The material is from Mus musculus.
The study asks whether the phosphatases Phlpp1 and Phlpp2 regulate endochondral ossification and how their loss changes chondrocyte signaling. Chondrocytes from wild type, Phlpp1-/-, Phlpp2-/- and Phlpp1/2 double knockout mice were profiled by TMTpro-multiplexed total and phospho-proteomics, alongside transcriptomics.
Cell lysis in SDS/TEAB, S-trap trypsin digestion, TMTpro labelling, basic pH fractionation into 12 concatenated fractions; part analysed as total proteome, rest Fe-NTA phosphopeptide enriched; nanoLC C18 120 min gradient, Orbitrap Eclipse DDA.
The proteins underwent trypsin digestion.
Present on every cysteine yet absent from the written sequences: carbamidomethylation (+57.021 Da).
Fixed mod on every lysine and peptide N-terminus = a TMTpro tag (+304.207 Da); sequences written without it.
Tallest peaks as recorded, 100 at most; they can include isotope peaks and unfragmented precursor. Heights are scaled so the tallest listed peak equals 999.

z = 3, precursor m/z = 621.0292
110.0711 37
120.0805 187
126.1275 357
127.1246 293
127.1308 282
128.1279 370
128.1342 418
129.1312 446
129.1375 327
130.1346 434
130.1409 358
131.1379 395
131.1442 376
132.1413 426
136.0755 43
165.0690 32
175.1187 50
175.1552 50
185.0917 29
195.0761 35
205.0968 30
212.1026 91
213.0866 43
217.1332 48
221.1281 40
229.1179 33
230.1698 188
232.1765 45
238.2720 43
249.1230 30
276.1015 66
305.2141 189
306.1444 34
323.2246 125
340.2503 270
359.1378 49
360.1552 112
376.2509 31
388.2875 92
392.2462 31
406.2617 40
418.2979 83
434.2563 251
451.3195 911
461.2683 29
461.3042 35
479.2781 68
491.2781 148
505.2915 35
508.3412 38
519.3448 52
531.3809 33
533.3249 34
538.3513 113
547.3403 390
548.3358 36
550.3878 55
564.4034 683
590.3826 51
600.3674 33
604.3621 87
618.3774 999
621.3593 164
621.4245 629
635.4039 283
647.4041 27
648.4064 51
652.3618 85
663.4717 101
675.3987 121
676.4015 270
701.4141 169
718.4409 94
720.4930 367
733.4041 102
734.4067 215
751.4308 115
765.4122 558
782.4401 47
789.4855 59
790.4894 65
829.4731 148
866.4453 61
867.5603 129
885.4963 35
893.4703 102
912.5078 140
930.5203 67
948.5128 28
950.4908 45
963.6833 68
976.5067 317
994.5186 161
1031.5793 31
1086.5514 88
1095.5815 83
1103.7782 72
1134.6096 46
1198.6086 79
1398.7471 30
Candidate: ELAM(ox)QTFGVLK
Conf.: almost certain, 99%
Mass error: -1.0 ppm | Cleavages seen: 10 of 10 | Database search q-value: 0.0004 | Protein: ATP-dependent RNA helicase DDX18 (Ddx18, Q8K363) | Protein positions: 252-262 | Organism: Mus musculus | Precursor neutral mass: 1860.066 Da | Residues the ladder does not order: none
What each peak is:
| m/z | ion |
|---|---|
| 120.0805 | imm(F) |
| 126.1275 | reporter |
| 127.1246 | reporter |
| 127.1308 | reporter |
| 128.1279 | reporter |
| 128.1342 | reporter |
| 129.1312 | reporter |
| 129.1375 | reporter |
| 130.1346 | reporter |
| 130.1409 | reporter |
| 131.1379 | reporter |
| 131.1442 | reporter |
| 132.1413 | reporter |
| 205.0968 | internal FG |
| 221.1281 | internal TF-CO |
| 249.1230 | internal TF |
| 276.1015 | internal M(ox)Q |
| 305.2141 | intact tag |
| 306.1444 | internal TFG |
| 406.2617 | a1 |
| 434.2563 | b1 |
| 451.3195 | y1 |
| 519.3448 | a2 |
| 547.3403 | b2 |
| 564.4034 | y2 |
| 590.3826 | a3 |
| 600.3674 | b3-H2O |
| 618.3774 | b3 |
| 663.4717 | y3 |
| 701.4141 | b4-CH4SO |
| 720.4930 | y4 |
| 765.4122 | b4 |
| 829.4731 | b5-CH4SO |
| 867.5603 | y5 |
| 893.4703 | b5 |
| 930.5203 | b6-CH4SO |
| 976.5067 | b6-H2O |
| 994.5186 | b6 |
| 1134.6096 | b8-CH4SO |
| 1198.6086 | b8 |